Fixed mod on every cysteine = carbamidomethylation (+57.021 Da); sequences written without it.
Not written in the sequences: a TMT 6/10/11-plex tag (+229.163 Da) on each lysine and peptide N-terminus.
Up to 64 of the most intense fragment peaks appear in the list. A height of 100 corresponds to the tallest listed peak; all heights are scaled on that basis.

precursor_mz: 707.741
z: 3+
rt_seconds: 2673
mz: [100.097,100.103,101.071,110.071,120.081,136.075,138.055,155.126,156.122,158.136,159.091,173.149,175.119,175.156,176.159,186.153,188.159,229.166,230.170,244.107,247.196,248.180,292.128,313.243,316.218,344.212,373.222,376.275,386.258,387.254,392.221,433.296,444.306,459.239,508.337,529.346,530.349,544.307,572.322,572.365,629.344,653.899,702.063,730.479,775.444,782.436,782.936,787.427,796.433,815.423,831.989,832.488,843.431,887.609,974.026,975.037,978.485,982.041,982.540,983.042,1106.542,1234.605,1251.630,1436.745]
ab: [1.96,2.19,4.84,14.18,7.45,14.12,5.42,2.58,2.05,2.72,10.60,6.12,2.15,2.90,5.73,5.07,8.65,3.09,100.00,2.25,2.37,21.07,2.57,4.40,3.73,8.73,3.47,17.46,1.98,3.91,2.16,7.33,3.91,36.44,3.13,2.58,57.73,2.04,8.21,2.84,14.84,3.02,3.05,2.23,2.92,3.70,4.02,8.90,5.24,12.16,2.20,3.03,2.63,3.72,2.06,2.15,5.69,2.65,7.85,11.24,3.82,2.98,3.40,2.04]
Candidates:
- NDLGWYQQKPGK (99%)
Calculated mass: 2120.1987 Da | Intensity explained: 69% | Bonds covered: 11 of 11 | Order not fixed by the main ion series: none
Peak annotations: 101.071 -> Q immonium | 136.075 -> Y immonium | 159.091 -> W immonium | 230.170 -> whole tag | 244.107 -> int GW | 292.128 -> int YQ | 316.218 -> a1 | 344.212 -> b1 | 376.275 -> y1 | 433.296 -> y2 | 444.306 -> y4^2 | 459.239 -> b2 | 508.337 -> y5^2 | 530.349 -> y3 | 572.322 -> b3 | 572.365 -> y6^2 | 629.344 -> b4 | 653.899 -> y7^2 | 702.063 -> precursor-NH3^3 | 775.444 -> y9^2 | 787.427 -> b9-H2O^2 | 796.433 -> b9^2 | 815.423 -> b5 | 831.989 -> y10^2 | 832.488 -> y10^2 M+1 | 887.609 -> y4 | 978.485 -> b6 | 1106.542 -> b7 | 1234.605 -> b8

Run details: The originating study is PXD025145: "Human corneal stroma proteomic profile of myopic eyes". The sample was sourced from Homo sapiens. Cross-sectional case-control study comparing the corneal stroma proteome of eyes with low versus high myopia, using lenticules removed during small incision lenticule extraction surgery. Nine eyes per group were pooled into three mixtures per group, labelled with TMT and analysed together in one multiplex split into fractions; key proteins were validated by PRM. Sample conditions: run type: fraction series; material: corneal stroma tissue (surgical lenticule); clinical group: myopia; tmt channels: low myopia (3 pools) and high myopia (3 pools); fraction: fraction 14. The digestion used trypsin. Spectra were recorded on Q Exactive using HCD fragmentation.